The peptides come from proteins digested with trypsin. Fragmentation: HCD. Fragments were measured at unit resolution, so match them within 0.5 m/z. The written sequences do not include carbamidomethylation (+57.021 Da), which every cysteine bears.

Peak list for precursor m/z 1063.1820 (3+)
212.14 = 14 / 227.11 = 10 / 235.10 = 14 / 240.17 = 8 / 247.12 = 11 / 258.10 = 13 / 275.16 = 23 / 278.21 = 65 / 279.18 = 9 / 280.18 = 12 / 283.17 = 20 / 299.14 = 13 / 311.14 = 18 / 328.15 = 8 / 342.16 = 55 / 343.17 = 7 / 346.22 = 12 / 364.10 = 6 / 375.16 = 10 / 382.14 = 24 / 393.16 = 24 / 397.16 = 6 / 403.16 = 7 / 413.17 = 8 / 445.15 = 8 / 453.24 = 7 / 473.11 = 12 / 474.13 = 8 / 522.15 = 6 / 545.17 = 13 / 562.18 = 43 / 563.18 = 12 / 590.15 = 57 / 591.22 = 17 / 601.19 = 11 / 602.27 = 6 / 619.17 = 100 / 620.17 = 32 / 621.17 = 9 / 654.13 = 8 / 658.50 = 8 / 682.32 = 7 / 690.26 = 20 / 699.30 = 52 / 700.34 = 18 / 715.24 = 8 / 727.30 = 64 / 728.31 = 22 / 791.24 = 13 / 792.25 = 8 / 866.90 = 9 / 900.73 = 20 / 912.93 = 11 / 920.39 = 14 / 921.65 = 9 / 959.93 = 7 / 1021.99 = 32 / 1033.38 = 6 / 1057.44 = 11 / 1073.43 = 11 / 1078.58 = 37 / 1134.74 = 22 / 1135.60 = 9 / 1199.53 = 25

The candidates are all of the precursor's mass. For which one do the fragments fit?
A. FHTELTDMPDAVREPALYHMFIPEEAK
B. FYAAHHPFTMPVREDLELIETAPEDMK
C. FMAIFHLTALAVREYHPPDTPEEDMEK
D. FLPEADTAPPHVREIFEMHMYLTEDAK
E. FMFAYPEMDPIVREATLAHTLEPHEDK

FYAAHHPFTMPVREDLELIETAPEDMK, candidate B. Counting the matched b and y ions gives 1 for A, 20 for B, 5 for C, 2 for D and 1 for E.

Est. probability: 99%
Peaks accounted for: 278.21 = y2+ +MK | 393.16 = y3+ +D | 522.15 = y4+ +E | 619.17 = y5+ +P | 690.26 = y6+ +A | 791.24 = y7+ +T | 920.39 = y8+ +E | 1033.38 = y9+ +I | 866.90 = y22+++ | 959.93 = y25+++ +AAH | 311.14 = b2+ +FY | 382.14 = b3+ +A | 453.24 = b4+ +A | 590.15 = b5+ +H | 727.30 = b6+ +H | 413.17 = b7++ +P | 900.73 = b15++ | 1134.74 = b19++ | 1199.53 = b20++ +E | 375.16 = y3-H2O+ | 601.19 = y5-H2O+ | 283.17 = a2+ | 699.30 = a6+ | 562.18 = b14+++ or a5+ | 1057.44 = precursor-H2O+++ | 591.22 = b5+ M+1 | 620.17 = y5+ M+1 | 728.31 = b6+ M+1 | 792.25 = y7+ M+1